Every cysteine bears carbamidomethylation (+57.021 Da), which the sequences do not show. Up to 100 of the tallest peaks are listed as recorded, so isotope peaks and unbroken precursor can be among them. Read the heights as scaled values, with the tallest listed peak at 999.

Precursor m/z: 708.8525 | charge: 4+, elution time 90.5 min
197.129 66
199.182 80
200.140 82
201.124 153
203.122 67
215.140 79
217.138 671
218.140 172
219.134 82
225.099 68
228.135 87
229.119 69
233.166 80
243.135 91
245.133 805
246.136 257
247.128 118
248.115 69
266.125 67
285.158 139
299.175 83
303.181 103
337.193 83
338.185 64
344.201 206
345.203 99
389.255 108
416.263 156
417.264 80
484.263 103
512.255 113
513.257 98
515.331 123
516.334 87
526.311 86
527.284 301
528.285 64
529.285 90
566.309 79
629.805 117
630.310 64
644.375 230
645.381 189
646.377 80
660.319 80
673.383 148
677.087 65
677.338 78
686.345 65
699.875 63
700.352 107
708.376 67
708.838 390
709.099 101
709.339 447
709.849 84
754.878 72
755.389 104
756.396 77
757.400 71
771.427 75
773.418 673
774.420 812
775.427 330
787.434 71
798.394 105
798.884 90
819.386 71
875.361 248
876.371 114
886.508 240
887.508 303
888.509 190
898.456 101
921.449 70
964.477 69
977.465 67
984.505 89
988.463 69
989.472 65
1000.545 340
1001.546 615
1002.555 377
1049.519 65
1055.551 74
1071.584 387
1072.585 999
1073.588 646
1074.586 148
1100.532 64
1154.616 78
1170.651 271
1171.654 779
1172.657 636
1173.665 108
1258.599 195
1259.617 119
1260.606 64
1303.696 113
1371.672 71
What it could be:
  GAHNGQGLGNAFLSHISACD[Dehydrated]GIFHLTR | 35%
Peaks accounted for: 389.255 [y3], 526.311 [y4], 673.383 [y5], 337.193 [y5(2+)], 1100.532 [y9], 1258.599 [y11], 629.805 [y11(2+)], 1371.672 [y12], 686.345 [y12(2+)], 754.878 [y13(2+)], 798.394 [y14(2+)], 1049.519 [y19(2+)], 266.125 [b3], 977.465 [b11], 677.338 [y12-H2O(2+)], 248.115 [b3-H2O], 630.310 [y11(2+) M+1]

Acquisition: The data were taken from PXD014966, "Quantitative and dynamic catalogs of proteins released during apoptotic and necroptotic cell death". The sample originates from Homo sapiens. The sample: time: 7 h; method: label-free. Peptides were produced with trypsin as the protease. Fragmented by HCD.